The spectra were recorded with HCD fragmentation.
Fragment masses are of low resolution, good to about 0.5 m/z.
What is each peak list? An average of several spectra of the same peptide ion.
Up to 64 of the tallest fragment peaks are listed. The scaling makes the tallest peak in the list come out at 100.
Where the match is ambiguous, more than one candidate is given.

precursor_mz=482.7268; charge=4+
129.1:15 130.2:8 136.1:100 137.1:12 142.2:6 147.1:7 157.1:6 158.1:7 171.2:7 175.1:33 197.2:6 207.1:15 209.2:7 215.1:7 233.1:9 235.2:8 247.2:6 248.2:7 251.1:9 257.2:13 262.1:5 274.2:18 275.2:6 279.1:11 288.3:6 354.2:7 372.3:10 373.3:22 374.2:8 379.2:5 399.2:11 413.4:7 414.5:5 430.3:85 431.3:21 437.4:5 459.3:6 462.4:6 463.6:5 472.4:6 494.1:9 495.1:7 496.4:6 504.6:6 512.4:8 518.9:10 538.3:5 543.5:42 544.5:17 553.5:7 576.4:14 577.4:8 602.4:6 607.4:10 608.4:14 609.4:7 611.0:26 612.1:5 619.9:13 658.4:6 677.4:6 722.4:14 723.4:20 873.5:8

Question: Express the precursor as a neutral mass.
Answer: A neutral mass of 1926.878 Da follows from (m/z − 1.00728) × 4.

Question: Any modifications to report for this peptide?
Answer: Yes, it bears oxidation on M11.

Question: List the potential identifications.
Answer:
* YAHKDEEYDSM[+15.9949]LGVVR [confident, 99%]

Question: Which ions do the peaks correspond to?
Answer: 136.1 Imm-Y, 430.3 y4+, 543.5 y5+, 175.1 y1+, 611.0 b10-H2O++, 373.3 y3+, 431.3 y4+ M+1, 274.2 y2+, 544.5 y5+ M+1, 207.1 a2+, 576.4 b9++, 257.2 y2-NH3+, 619.9 b10++, 518.9 b8++, 372.3 b3+, 873.5 b7+, 374.2 y3+ M+1, 235.2 b2+, 354.2 b3-H2O+

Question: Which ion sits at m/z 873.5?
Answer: Peak m/z 873.5 -> b7+: the first 7 residues (YAHKDEE), charge 1+.

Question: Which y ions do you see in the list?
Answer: y1, y2, y3, y4 and y5.